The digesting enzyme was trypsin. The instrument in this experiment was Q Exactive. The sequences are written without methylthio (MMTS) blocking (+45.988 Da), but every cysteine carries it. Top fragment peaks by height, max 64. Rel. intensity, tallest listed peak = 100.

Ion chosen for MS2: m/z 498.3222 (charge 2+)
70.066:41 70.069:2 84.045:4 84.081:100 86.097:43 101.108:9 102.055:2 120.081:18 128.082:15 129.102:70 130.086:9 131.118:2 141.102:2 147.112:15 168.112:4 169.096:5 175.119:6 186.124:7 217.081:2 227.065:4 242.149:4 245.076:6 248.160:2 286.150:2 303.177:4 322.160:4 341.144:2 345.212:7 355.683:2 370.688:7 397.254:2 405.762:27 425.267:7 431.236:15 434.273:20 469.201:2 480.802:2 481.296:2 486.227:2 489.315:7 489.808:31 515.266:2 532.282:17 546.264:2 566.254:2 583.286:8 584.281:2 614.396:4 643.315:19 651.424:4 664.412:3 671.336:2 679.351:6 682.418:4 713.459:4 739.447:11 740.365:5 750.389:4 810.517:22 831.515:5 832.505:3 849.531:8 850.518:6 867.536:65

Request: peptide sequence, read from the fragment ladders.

For precursor m/z 498.3222 and charge 2+: neutral mass 994.630 Da.

The y series goes from the C-terminus, and its starting value is water plus a proton (19.018):
y1 147.112: +128.094 = K
y2 248.160: +101.048 = T
y3 345.212: +97.052 = P
y5 614.396: +269.184 = a mass that would fit L/I + R
y6 713.459: +99.063 = V
y7 810.517: +97.058 = P
y8 867.536: +57.019 = G
Taking the last y ion from MH+ leaves 128.10 = K

b series, reading in from the N-terminus, initial value a proton (1.007):
b2 186.124: +185.117 = a mass that would fit G + K
b(n) 651.424: +465.300 = an unread stretch
b(n) 849.531: +198.107 = a mass that would fit P + T
Last b ion to whole peptide (MH+, less water): 128.10 = K

Together the steps give KGPV[269.184 Da]PTK, with each open stretch written as its mass.

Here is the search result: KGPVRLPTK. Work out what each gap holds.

269.184 Da is RL, whose residues add up to 269.185.
The whole peptide comes to 994.629 Da, against 994.630 measured.

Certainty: very high, 99%
Assigned peaks:
mz,ion
147.112,y1 +K
248.160,y2 +T
345.212,y3 +P
614.396,y5 +RL
713.459,y6 +V
810.517,y7 +P
405.762,y7^2+
867.536,y8 +G
434.273,y8^2+
186.124,b2 +KG
651.424,b6
849.531,b8 +PT
425.267,b8^2+
129.102,y1-18
130.086,y1-17
850.518,y8-17
168.112,b2-18
169.096,b2-17
831.515,b8-18
832.505,b8-17
101.108,a1
489.315,precursor-18^2+
489.808,precursor-17^2+
664.412,int. PVRLPT
70.066,imm(P)
84.081,imm(K-17)
86.097,imm(L/I)
Probably mixed in: EDAFTQQR/2 at m/z 497.73, with y1 175.119, b2 245.076, y2 303.177, y3 431.236, y4 532.282, y5 679.351, y6 750.389